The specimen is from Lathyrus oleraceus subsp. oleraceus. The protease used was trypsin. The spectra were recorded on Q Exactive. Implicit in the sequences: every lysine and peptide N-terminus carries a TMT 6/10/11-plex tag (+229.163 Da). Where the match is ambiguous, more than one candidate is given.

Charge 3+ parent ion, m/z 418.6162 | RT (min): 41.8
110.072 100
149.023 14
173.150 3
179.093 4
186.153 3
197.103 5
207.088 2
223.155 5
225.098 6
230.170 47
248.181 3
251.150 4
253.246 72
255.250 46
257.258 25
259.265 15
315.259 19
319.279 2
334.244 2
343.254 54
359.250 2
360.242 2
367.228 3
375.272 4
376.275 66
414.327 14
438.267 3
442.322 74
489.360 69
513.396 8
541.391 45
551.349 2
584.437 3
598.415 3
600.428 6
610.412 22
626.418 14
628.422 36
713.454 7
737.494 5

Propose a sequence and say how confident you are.
#1 LVVSHLK | 0.99

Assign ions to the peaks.
110.072  H immonium
197.103  int(SH-CO)
207.088  int(SH-H2O)
223.155  int(HL-CO)
225.098  int(SH)
230.170  whole tag
251.150  int(HL)
315.259  a1
343.254  b1
359.250  y1-NH3
376.275  y1
414.327  a2
442.322  b2
489.360  y2
513.396  a3
541.391  b3
600.428  a4
610.412  b4-H2O
626.418  y3
628.422  b4
713.454  y4

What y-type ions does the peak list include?
y1, y2, y3 and y4.